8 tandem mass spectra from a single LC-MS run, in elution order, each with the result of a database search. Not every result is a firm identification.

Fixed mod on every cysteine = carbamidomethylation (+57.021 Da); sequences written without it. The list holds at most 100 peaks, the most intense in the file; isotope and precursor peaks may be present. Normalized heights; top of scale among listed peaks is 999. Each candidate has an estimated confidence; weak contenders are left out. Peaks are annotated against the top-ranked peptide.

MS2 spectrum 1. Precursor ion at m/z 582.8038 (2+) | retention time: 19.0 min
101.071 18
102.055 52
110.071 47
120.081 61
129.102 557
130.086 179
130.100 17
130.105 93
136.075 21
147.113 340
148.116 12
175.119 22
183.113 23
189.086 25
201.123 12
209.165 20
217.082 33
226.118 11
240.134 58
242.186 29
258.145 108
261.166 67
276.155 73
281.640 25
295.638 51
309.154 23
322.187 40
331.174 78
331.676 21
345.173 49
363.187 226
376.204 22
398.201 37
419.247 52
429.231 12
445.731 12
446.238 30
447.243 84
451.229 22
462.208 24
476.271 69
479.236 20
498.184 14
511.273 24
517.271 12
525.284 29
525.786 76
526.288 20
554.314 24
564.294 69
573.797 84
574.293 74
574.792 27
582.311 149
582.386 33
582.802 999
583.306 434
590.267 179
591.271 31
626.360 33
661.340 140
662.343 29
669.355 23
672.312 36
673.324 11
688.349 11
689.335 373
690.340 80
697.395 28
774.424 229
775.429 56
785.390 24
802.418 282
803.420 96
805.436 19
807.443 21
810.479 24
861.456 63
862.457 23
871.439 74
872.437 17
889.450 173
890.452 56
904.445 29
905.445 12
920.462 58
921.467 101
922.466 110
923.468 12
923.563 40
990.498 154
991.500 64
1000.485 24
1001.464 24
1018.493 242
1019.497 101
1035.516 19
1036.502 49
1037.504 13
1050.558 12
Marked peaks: Q immonium (101.071), E immonium (102.055), y1-H2O+ (129.102), y1-NH3+ (130.086), y1-H2O+ iso1 (130.105), y1+ (147.113), y1+ iso1 (148.116), internal IS-H2O (183.113), internal SE-CO (189.086), internal IS (201.123), internal SE (217.082), y2-H2O+ (258.145), y2+ (276.155), b4++ (295.638), b5++ (345.173), y3+ (363.187), internal VISE (429.231), b3+ (462.208), y4+ (476.271), prec-H2O++ (573.797), prec-H2O++ iso1 (574.293), prec-H2O++ iso2 (574.792), prec++ (582.802), prec++ iso1 (583.306), b4+ (590.267), b4+ iso1 (591.271), a5+ (661.340), a5+ iso1 (662.343), b5-NH3+ (672.312), b5+ (689.335), b5+ iso1 (690.340), a6+ (774.424), a6+ iso1 (775.429), b6-NH3+ (785.390), b6+ (802.418), b6+ iso1 (803.420), a7+ (861.456), a7+ iso1 (862.457), b7-H2O+ (871.439), b7-H2O+ iso1 (872.437), b7+ (889.450), b7+ iso1 (890.452), y7-NH3+ (904.445), y7-NH3+ iso1 (905.445), y7+ (921.467), y7+ iso1 (922.466), y7+ iso2 (923.468), a8+ (990.498), a8+ iso1 (991.500), b8-H2O+ (1000.485), b8-NH3+ (1001.464), b8+ (1018.493), b8+ iso1 (1019.497)
Peptide: RSW(+31.99)QVISEK
Conf.: highly likely, 90%

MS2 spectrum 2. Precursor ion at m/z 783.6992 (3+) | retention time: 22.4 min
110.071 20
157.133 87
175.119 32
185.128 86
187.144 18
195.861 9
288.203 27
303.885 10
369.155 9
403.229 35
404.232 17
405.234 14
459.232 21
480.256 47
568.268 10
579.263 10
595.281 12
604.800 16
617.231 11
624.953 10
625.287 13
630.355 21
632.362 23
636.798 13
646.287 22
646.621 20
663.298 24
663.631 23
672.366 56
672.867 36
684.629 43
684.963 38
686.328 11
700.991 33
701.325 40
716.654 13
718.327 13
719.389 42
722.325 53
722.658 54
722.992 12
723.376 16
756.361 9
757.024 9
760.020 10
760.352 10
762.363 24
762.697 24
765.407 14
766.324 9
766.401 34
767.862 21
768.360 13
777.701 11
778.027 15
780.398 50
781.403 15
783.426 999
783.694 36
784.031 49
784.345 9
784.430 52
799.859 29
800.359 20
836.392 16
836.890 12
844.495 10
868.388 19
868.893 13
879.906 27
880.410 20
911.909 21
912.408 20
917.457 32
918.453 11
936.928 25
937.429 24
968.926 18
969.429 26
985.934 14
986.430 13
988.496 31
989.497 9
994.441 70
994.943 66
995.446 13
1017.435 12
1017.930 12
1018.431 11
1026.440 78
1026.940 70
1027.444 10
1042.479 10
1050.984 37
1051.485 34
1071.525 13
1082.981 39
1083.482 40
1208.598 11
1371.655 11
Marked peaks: H immonium (110.071), a2+ (157.133), y1+ (175.119), b2+ (185.128), y8++ (459.232), y4+ (480.256), y10++ (568.268), y5+ (595.281), y11-CH4SO++ (604.800), y11++ (636.798), y17+++ (684.629), y17+++ iso1 (684.963), y12-CH4SO++ (686.328), y12++ (718.327), y18+++ (722.325), y18+++ iso1 (722.658), y18+++ iso2 (722.992), y6+ (723.376), y19+++ (760.020), y19+++ iso1 (760.352), prec-CH4SO+++ (762.363), prec-CH4SO+++ iso1 (762.697), y13-CH4SO++ (767.862), y13-CH4SO++ iso1 (768.360), prec-H2O+++ (777.701), y7+ (780.398), y7+ iso1 (781.403), prec+++ (783.694), prec+++ iso1 (784.031), y13++ (799.859), y13++ iso1 (800.359), y14-CH4SO++ (836.392), y14-CH4SO++ iso1 (836.890), y14++ (868.388), y14++ iso1 (868.893), y15-CH4SO++ (879.906), y15-CH4SO++ iso1 (880.410), y15++ (911.909), y15++ iso1 (912.408), y8+ (917.457), y8+ iso1 (918.453), y16-CH4SO++ (936.928), y16-CH4SO++ iso1 (937.429), y16++ (968.926), y16++ iso1 (969.429), y9+ (988.496), y9+ iso1 (989.497), y17-CH4SO++ (994.441), y17-CH4SO++ iso1 (994.943), y17-CH4SO++ iso2 (995.446), y17-H2O++ (1017.435), y17-H2O++ iso1 (1017.930), y17-H2O++ iso2 (1018.431), y17++ (1026.440), y17++ iso1 (1026.940), y17++ iso2 (1027.444), y18-CH4SO++ (1050.984), y18-CH4SO++ iso1 (1051.485), y10-CH4SO+ (1071.525), y18++ (1082.981), y18++ iso1 (1083.482), y12-CH4SO+ (1371.655)
Peptide: ALLN(+0.98)NSHYYHM(+15.99)AHGKDFASR
Conf.: more likely than not, 75%
Close rivals: ALLNN(+0.98)SHYYHM(+15.99)AHGKDFASR [less likely, 25%]
Localization is not certain.

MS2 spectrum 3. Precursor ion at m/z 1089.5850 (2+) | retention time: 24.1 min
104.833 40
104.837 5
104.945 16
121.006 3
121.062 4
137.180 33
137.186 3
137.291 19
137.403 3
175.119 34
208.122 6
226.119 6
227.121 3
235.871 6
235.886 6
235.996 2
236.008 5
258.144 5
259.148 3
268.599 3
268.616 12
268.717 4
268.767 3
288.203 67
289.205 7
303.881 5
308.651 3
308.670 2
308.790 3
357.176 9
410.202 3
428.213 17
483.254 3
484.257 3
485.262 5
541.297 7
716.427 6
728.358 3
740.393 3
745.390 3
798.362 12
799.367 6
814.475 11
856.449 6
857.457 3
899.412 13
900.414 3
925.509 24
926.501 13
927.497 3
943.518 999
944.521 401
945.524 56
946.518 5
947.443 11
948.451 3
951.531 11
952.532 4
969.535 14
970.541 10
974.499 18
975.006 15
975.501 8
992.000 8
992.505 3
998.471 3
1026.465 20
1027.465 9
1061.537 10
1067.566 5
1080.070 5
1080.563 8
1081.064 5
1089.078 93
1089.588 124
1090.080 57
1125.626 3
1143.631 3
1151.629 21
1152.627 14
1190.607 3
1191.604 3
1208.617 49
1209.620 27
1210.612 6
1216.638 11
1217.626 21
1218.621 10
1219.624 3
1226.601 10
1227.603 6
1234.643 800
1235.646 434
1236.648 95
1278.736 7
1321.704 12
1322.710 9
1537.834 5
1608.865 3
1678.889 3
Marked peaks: y1+ (175.119), b8+ (728.358), y6+ (798.362), y6+ iso1 (799.367), b9+ (856.449), b9+ iso1 (857.457), y7+ (899.412), y7+ iso1 (900.414), b10-H2O+ (951.531), b10-H2O+ iso1 (952.532), b10+ (969.535), b10+ iso1 (970.541), y18++ (974.499), y18++ iso1 (975.006), y18++ iso2 (975.501), y8+ (998.471), prec-H2O++ (1080.070), prec-NH3++ (1080.563), prec-NH3++ iso1 (1081.064), prec++ (1089.078), prec++ iso1 (1089.588), y10-H2O+ (1190.607), y10-H2O+ iso1 (1191.604), y10+ (1208.617), y10+ iso1 (1209.620), b13+ (1278.736), y11+ (1321.704), y11+ iso1 (1322.710), y15+ (1678.889)
Peptide: TKGPDAASKLPLVTPHTQCR selected as M+1
Conf.: highly likely, 90%

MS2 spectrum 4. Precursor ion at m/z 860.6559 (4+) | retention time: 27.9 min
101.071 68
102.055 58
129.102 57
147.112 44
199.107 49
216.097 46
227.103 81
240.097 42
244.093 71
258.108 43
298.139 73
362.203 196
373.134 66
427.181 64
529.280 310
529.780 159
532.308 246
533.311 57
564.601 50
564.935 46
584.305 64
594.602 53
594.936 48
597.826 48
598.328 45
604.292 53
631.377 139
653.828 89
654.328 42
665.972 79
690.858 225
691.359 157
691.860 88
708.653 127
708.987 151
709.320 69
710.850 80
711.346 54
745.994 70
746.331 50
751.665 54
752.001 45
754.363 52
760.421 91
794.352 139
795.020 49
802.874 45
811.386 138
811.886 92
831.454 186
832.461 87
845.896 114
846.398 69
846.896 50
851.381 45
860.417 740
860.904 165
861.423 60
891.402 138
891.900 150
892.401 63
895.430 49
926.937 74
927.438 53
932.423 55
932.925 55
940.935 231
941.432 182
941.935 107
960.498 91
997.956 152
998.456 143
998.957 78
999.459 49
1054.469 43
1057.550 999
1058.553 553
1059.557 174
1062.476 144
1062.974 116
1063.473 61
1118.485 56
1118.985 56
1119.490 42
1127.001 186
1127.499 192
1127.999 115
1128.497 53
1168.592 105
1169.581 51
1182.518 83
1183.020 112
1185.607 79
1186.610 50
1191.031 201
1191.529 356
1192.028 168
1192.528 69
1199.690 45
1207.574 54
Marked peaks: Q immonium (101.071), E immonium (102.055), y1-H2O+ (129.102), y1+ (147.112), internal PE-CO (199.107), internal SQ (216.097), internal PE (227.103), internal QE-H2O (240.097), internal EN (244.093), internal QE (258.108), internal PEA (298.139), y3+ (362.203), internal EEN (373.134), internal PEAE (427.181), y10++ (529.280), y10++ iso1 (529.780), y5+ (532.308), y5+ iso1 (533.311), y11-H2O++ (584.305), b15+++ (594.602), b15+++ iso1 (594.936), b10++ (604.292), y6+ (631.377), b11++ (653.828), b11++ iso1 (654.328), b18+++ (708.653), b18+++ iso1 (708.987), b18+++ iso2 (709.320), b12++ (710.850), b12++ iso1 (711.346), b19+++ (751.665), b19+++ iso1 (752.001), b13++ (754.363), y7+ (760.421), b6+ (794.352), b14-NH3++ (802.874), b14++ (811.386), b14++ iso1 (811.886), y8+ (831.454), y8+ iso1 (832.461), b7+ (851.381), b15++ (891.402), b15++ iso1 (891.900), b15++ iso2 (892.401), b16-NH3++ (932.423), b16-NH3++ iso1 (932.925), b16++ (940.935), b16++ iso1 (941.432), b16++ iso2 (941.935), y9+ (960.498), b17++ (997.956), b17++ iso1 (998.456), b17++ iso2 (998.957), b17++ iso3 (999.459), y10+ (1057.550), y10+ iso1 (1058.553), y10+ iso2 (1059.557), b18++ (1062.476), b18++ iso1 (1062.974), b18++ iso2 (1063.473), b19-NH3++ (1118.485), b19-NH3++ iso1 (1118.985), b19-NH3++ iso2 (1119.490), b19++ (1127.001), b19++ iso1 (1127.499), b19++ iso2 (1127.999), b19++ iso3 (1128.497), y11-NH3+ (1168.592), b20-NH3++ (1182.518), b20-NH3++ iso1 (1183.020), y11+ (1185.607), y11+ iso1 (1186.610), b20++ (1191.031), b20++ iso1 (1191.529), b20++ iso2 (1192.028), b20++ iso3 (1192.528), b10+ (1207.574)
Peptide: RQEENHGKLDVNSNCVNEEQPEAEVGISQK selected as M+2
Conf.: almost certain, 99%

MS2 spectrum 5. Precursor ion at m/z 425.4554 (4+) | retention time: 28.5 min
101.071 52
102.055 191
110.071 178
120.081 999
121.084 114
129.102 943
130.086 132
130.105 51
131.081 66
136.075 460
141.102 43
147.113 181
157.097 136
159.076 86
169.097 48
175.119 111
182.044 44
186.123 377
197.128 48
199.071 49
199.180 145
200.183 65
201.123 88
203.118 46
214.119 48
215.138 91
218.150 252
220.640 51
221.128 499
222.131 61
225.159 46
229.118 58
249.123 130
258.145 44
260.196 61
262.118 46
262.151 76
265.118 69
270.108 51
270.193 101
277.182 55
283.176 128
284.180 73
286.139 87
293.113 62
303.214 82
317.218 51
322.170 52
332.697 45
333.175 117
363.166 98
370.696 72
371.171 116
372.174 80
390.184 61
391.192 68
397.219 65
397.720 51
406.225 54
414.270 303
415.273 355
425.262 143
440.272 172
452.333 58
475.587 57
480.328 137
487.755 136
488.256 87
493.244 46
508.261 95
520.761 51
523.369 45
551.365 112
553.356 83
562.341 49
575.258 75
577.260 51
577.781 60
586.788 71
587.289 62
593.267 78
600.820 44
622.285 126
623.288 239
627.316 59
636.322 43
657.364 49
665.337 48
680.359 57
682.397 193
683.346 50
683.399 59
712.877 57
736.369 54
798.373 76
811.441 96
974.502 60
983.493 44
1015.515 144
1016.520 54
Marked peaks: E immonium (102.055), H immonium (110.071), F immonium (120.081), F immonium iso1 (121.084), y1-H2O+ (129.102), y1-NH3+ (130.086), y1-H2O+ iso1 (130.105), Y immonium (136.075), y1+ (147.113), y3++ (220.640), a2+ (221.128), a2+ iso1 (222.131), b2+ (249.123), y4++ (277.182), y2+ (303.214), y5-H2O++ (332.697), b3+ (363.166), internal EEI (372.174), y6-H2O++ (397.219), y6-H2O++ iso1 (397.720), y6++ (406.225), y3+ (440.272), y7++ (487.755), y7++ iso1 (488.256), y4+ (553.356), b5+ (577.260), y5+ (682.397), y5+ iso1 (683.399), y6+ (811.441), y7+ (974.502)
Peptide: TFNVDM(+15.99)YEEIHRK selected as M+1
Conf.: almost certain, 99%

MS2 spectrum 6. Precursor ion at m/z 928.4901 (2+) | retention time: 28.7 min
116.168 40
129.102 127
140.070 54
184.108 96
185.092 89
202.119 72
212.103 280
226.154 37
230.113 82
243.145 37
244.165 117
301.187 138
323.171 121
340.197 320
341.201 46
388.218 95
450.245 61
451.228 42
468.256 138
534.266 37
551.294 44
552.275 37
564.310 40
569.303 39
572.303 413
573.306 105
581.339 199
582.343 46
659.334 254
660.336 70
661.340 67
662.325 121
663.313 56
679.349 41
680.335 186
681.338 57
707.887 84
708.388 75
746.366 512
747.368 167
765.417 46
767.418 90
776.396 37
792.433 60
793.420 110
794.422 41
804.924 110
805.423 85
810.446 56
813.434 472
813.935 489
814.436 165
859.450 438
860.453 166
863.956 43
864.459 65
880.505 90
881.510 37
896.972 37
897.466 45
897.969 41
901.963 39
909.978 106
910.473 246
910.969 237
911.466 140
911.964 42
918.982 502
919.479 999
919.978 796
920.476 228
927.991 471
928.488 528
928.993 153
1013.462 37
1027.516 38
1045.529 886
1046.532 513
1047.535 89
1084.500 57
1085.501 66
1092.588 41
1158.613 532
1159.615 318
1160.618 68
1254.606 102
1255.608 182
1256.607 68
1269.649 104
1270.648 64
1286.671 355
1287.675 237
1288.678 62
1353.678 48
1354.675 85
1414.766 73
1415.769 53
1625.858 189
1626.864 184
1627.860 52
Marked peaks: y1-H2O+ (129.102), internal SP (185.092), a2+ (202.119), b2-H2O+ (212.103), y2-H2O+ (226.154), b2+ (230.113), internal NK (243.145), y2+ (244.165), y3+ (301.187), internal PNK (340.197), internal PNK iso1 (341.201), y4+ (388.218), internal PNKQ (468.256), b5-H2O+ (551.294), b5-NH3+ (552.275), b5+ (569.303), y6+ (572.303), y6+ iso1 (573.306), internal PNKQI (581.339), internal PNKQI iso1 (582.343), y7+ (659.334), y7+ iso1 (660.336), b6-H2O+ (679.349), b6-NH3+ (680.335), b6-NH3+ iso1 (681.338), y13++ (707.887), y13++ iso1 (708.388), y8+ (746.366), y8+ iso1 (747.368), internal PNKQIW (767.418), b7-H2O+ (792.433), b7-NH3+ (793.420), b7-NH3+ iso1 (794.422), y15-NH3++ (804.924), y15-NH3++ iso1 (805.423), b7+ (810.446), y15++ (813.434), y15++ iso1 (813.935), y15++ iso2 (814.436), y9+ (859.450), y9+ iso1 (860.453), y16++ (863.956), y16++ iso1 (864.459), prec-H2O++ (918.982), prec-NH3++ (919.479), prec-NH3++ iso1 (919.978), prec-NH3++ iso2 (920.476), prec++ (927.991), prec++ iso1 (928.488), prec++ iso2 (928.993), y10-H2O+ (1027.516), y10+ (1045.529), y10+ iso1 (1046.532), y10+ iso2 (1047.535), b9-NH3+ (1092.588), y11+ (1158.613), y11+ iso1 (1159.615), y11+ iso2 (1160.618), y12-NH3+ (1269.649), y12-NH3+ iso1 (1270.648), y12+ (1286.671), y12+ iso1 (1287.675), y12+ iso2 (1288.678), y13+ (1414.766), y13+ iso1 (1415.769), y15+ (1625.858), y15+ iso1 (1626.864), y15+ iso2 (1627.860)
Peptide: QTPNKQIWLSSPSSGPK selected as M+1
Conf.: almost certain, 99%

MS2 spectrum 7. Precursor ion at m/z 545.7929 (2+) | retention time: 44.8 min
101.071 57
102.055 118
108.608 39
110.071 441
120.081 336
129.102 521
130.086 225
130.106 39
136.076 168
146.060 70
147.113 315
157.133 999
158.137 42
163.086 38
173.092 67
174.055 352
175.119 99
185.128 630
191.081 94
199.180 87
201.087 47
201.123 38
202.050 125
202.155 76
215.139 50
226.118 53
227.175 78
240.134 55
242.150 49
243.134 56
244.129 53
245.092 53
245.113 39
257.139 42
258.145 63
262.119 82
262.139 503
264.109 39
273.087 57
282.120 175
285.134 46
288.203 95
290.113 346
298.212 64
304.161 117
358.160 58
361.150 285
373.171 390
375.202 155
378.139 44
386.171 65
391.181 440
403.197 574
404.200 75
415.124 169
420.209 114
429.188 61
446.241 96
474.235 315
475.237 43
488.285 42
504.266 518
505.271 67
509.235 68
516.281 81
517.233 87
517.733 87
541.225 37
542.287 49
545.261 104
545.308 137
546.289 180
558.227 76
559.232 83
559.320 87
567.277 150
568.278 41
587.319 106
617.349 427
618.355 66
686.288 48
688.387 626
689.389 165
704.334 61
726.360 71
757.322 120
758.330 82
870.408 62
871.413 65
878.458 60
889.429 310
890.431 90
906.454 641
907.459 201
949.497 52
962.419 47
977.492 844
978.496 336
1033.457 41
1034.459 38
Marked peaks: E immonium (102.055), y1-H2O+ (129.102), y1-NH3+ (130.086), y1-H2O+ iso1 (130.106), y1+ (147.113), a2+ (157.133), a2+ iso1 (158.137), b2+ (185.128), internal LI-CO (199.180), internal IE-CO (215.139), internal LI (227.175), internal IE (243.134), y2-H2O+ (244.129), y2-NH3+ (245.113), internal AW(+31.99)-CO (262.119), y2+ (262.139), internal AW(+31.99) (290.113), internal ALI (298.212), internal IED (358.160), internal AW(+31.99)A (361.150), y3-H2O+ (373.171), a3+ (375.202), y3+ (391.181), b3+ (403.197), b3+ iso1 (404.200), a4+ (446.241), b4+ (474.235), b4+ iso1 (475.237), y4+ (504.266), y4+ iso1 (505.271), internal W(+31.99)ALI (516.281), a5+ (559.320), b5+ (587.319), y5+ (617.349), y5+ iso1 (618.355), y6+ (688.387), y6+ iso1 (689.389), y7-NH3+ (889.429), y7-NH3+ iso1 (890.431), y7+ (906.454), y7+ iso1 (907.459), y8+ (977.492), y8+ iso1 (978.496)
Peptide: LAW(+31.99)ALIEDK
Conf.: highly likely, 90%

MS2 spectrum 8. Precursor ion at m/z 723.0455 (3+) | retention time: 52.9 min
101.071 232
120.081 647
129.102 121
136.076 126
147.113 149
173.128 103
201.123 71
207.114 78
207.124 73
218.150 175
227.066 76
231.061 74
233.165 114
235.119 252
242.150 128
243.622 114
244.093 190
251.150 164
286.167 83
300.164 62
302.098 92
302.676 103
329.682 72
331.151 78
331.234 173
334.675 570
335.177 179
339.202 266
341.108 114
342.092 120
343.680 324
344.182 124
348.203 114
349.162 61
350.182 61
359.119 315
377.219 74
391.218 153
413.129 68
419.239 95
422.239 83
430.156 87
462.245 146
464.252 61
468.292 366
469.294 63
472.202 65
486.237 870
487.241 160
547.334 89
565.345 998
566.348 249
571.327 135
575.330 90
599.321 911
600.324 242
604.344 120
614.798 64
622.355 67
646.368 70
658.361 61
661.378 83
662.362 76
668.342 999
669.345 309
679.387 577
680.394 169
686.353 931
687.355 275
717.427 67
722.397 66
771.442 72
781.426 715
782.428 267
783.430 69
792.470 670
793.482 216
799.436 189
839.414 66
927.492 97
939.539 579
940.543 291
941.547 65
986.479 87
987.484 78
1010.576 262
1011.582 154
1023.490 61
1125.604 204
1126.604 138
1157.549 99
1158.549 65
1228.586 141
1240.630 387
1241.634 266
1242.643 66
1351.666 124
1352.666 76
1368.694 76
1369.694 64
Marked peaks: none made
Peptide: not identified

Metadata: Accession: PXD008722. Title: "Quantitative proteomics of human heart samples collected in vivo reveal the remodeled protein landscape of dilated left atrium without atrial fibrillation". Sample species: Homo sapiens. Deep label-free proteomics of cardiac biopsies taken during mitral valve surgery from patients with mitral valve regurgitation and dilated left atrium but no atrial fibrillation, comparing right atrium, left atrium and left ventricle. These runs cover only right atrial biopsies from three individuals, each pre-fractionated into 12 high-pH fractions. Enzyme: trypsin. MS/MS on Q Exactive, fragmentation by HCD.